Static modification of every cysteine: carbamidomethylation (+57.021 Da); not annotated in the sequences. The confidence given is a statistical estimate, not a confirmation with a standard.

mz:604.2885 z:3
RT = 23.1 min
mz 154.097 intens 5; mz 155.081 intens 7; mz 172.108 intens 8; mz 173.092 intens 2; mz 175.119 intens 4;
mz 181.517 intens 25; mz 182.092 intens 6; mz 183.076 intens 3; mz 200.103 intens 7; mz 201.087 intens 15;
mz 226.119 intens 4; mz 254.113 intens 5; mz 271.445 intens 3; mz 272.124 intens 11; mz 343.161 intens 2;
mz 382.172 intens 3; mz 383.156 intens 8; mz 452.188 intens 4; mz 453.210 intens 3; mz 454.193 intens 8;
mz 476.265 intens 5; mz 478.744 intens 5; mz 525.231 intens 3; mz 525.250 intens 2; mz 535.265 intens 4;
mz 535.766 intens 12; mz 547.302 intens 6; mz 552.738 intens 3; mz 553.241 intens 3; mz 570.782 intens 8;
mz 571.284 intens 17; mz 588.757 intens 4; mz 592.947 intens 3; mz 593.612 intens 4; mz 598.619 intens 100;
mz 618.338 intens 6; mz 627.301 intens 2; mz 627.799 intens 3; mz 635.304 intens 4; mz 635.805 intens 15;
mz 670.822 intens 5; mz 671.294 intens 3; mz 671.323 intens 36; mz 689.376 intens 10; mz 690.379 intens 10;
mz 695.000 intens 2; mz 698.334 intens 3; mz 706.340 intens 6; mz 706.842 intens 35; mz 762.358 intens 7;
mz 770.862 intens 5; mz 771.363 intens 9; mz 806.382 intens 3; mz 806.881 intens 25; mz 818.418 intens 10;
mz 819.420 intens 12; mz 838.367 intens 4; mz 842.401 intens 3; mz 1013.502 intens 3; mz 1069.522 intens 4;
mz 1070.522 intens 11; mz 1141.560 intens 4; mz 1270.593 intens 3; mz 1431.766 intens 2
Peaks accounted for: 175.119: y1+; 476.265: y4+; 547.302: y5+; 618.338: y6+; 689.376: y7+; 818.418: y8+; 1069.522: y11+; 535.265: y11++; 570.782: y12++; 635.304: y13++; 670.822: y14++; 706.340: y15++; 770.862: y16++; 806.382: y17++; 200.103: b2+; 671.294: b7+; 182.092: b2-H2O+; 183.076: b2-NH3+; 254.113: b3-NH3+; 382.172: b4-H2O+; 383.156: b4-NH3+; 453.210: b5-H2O+; 454.193: b5-NH3+; 525.231: b6-NH3+; 838.367: b10-H2O+; 552.738: b12-H2O++; 172.108: a2+; 173.092: int. AE-CO; 201.087: int. AE; 272.124: int. AAE; 343.161: int. AAEA; 553.241: b12-H2O++ isotope; 771.363: y16++ isotope
Sequence: QAAEAAEAGGHEAAAGMLR
Certainty: firm, 99%
Calculated mass: 1809.8428 Da; Share of listed intensity explained: 34%; Backbone bonds with an ion: 13 of 18; Source protein: DUF924 domain-containing protein (CHLRE_07g329650v5, A0A2K3DJU8); Observed mass: 1809.844 Da

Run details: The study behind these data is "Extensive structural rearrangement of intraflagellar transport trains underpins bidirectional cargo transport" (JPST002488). Sample origin: Chlamydomonas reinhardtii. Deciliated cilia cross-linked in situ with 1 mM DSSO, acetone precipitated, reduced, alkylated, digested with trypsin/LysC, C18 desalted, fractionated by Superdex 30 size exclusion chromatography; Orbitrap Eclipse LC-MS with FAIMS at several compensation voltages. Sample details: strain: CC-4422 (dhc1b-3, mt+); genotype: dhc1b-3 temperature-sensitive dynein-2 heavy chain mutant; material: cilia; treatment: 34 °C for 10 hours, in situ DSSO cross-linking; medium: Tris-acetate-phosphate (TAP); extract: DSSO cross-linked peptides, size exclusion chromatography fraction; fraction: SEC C4. The peptides result from digestion with trypsin. Measurements were performed with Orbitrap Eclipse as the instrument.